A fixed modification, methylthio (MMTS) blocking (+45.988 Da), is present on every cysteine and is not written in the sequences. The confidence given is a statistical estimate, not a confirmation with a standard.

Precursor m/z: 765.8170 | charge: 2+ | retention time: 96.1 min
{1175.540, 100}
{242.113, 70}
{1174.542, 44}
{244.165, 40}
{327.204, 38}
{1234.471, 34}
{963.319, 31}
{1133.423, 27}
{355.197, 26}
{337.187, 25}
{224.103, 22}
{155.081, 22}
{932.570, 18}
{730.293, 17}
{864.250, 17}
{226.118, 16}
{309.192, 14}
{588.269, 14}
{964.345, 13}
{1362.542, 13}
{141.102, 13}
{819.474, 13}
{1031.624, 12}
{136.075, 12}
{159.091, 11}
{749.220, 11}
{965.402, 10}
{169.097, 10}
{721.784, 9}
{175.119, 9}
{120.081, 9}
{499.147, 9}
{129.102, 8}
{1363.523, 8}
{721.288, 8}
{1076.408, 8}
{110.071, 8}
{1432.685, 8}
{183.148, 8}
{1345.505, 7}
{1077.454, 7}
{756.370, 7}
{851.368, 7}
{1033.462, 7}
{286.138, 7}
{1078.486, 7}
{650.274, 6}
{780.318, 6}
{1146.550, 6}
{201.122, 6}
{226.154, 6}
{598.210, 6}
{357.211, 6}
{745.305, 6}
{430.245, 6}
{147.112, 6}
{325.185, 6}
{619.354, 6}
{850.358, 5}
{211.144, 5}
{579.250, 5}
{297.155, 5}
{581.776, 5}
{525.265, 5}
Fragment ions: imm(F) (120.081) | a2 (141.102) | b2 (169.097) | y1 (175.119) | b3 (297.155) | y12-H2O++ (721.288) | y12-NH3++ (721.784) | y12++ (730.293) | y5 (749.220) | y6 (864.250) | y7 (963.319) | y8 (1076.408) | y9 (1133.423) | y10 (1234.471) | y11-NH3 (1345.505) | y11 (1362.542)
ID: APQTGIVDECCFR (99%)
Modifications: only the fixed ones
Formula: C62H99N17O20S4
Theoretical neutral mass: 1529.6135 Da
Error: +3.9 ppm
Bonds covered: 9 of 12
Protein match: Insulin-like growth factor 1 (Igf1, P08025)
Protein positions: 86-98
Measured neutral mass: 1529.619 Da
Order taken from the database: E9-F12

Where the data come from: Source organism: Rattus norvegicus. The sample: strain: BXH6 recombinant inbred; material: liver; genotype: Tuft1 nonsense mutant. Enzyme: trypsin. Acquired on Orbitrap Exploris 480 with HCD.